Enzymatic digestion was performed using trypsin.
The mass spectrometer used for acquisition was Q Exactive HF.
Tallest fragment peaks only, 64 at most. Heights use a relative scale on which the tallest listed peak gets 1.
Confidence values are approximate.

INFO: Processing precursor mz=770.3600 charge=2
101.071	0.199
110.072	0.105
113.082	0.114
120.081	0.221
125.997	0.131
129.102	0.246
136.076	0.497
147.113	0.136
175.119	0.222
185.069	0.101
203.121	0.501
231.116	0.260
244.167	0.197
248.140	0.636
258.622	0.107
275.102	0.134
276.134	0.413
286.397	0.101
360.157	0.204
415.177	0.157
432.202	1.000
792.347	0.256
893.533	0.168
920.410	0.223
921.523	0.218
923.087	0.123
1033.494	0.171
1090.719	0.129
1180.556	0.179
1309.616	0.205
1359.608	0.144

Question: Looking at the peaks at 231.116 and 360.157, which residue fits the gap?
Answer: A gap of 129.041 fits glutamate (E), residue mass 129.043.

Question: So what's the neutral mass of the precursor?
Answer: The value is 1538.705 Da, the product of (m/z − 1.00728) and 2.

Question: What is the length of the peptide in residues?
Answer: Its length is 12 residues.

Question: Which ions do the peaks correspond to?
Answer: 175.119 y1; 432.202 y3; 792.347 y6; 920.410 y7; 1033.494 y8; 1180.556 y9; 1309.616 y10; 231.116 b2; 360.157 b3; 415.177 y3-NH3; 203.121 a2; 101.071 immonium Q; 120.081 immonium F

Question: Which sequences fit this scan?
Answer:
- MVEFLQC(cam)TVPC(cam)R, 0.99

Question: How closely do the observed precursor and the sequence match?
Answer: Since the calculated m/z is 770.3595, the error works out to +0.7 ppm.

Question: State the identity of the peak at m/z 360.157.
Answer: m/z 360.157 is identified as b3, representing the first 3 residues (MVE), charge 1+.

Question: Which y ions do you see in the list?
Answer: y1, y3, y6, y7, y8, y9 and y10.